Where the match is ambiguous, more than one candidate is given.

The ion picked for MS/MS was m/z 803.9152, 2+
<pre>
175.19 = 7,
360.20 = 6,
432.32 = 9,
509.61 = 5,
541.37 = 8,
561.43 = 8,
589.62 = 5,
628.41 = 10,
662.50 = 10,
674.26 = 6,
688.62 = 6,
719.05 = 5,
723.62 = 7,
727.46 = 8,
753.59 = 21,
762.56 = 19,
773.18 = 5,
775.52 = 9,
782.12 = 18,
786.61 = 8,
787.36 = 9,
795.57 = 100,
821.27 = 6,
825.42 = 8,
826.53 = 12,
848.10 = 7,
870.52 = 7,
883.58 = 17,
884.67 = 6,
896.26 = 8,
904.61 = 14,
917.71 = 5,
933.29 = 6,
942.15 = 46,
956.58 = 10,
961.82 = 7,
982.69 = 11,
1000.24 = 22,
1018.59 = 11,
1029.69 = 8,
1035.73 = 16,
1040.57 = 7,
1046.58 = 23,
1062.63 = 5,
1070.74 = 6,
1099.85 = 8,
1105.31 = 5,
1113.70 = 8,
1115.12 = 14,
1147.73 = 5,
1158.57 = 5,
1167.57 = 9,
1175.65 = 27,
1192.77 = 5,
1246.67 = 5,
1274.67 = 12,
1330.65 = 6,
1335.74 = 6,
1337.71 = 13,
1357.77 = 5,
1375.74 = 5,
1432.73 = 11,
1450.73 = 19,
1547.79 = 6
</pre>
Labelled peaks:
175.19: y1+
432.32: y4+
561.43: y5+
775.52: a7+
787.36: y7-NH3+
917.71: b8+
1018.59: a9+
1046.58: b9+
1158.57: b10-NH3+
1167.57: y10+
1175.65: b10+
1246.67: a11+
1274.67: b11+
1337.71: y12+
1357.77: b12-H2O+
1375.74: b12+
1432.73: b13+
1450.73: y13+
Putative peptide: RIGIFSENEEVTGR (prob. 99%)
Theoretical neutral mass: 1605.8111 Da; Bond coverage: 9 of 13; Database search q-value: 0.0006; Protein's organism: Pogona vitticeps; Stretches of unproven order: G3-I4, F5-N8

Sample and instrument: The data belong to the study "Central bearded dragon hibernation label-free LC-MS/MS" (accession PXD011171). Organism(s): Pogona vitticeps. Enzyme: trypsin. Acquisition was done on Orbitrap Fusion Lumos. Fragment masses are of low resolution, good to about 0.5 m/z.